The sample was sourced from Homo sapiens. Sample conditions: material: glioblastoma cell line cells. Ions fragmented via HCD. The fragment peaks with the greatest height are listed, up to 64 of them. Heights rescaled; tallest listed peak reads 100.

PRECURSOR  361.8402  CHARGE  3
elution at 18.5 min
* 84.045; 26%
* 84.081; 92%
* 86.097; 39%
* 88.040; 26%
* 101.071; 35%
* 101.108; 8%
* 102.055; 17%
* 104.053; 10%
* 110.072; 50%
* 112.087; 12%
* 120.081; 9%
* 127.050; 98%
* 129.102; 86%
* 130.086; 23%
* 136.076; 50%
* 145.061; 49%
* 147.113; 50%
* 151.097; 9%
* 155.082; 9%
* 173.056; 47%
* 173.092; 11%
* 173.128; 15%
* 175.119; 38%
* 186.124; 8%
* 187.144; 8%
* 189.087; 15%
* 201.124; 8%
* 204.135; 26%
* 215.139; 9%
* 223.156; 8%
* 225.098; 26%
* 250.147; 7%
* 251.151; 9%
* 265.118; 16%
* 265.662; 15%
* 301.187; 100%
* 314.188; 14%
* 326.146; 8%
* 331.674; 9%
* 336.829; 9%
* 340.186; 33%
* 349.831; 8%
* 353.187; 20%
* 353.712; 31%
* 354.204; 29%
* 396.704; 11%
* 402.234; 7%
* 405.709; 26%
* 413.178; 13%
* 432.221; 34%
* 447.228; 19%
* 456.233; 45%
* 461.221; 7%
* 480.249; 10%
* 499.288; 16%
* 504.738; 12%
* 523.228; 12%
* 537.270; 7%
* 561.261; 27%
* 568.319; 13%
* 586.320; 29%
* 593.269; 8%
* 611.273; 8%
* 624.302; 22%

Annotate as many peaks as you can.
147.113: y1
204.135: y2
301.187: y3
151.097: y3++
402.234: y4
499.288: y5
250.147: y5++
586.320: y6
405.709: y8++
456.233: y9++
173.056: b2
129.102: y1-H2O
130.086: y1-NH3
186.124: y2-H2O
353.187: y7-H2O++
396.704: y8-H2O++
447.228: y9-H2O++
504.738: y10-H2O++
145.061: a2
326.146: int TSH
413.178: int TSHS
84.081: imm K-NH3
88.040: imm D
101.108: imm K
110.072: imm H

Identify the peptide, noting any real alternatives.
GDTSHSPTPGK [0.99]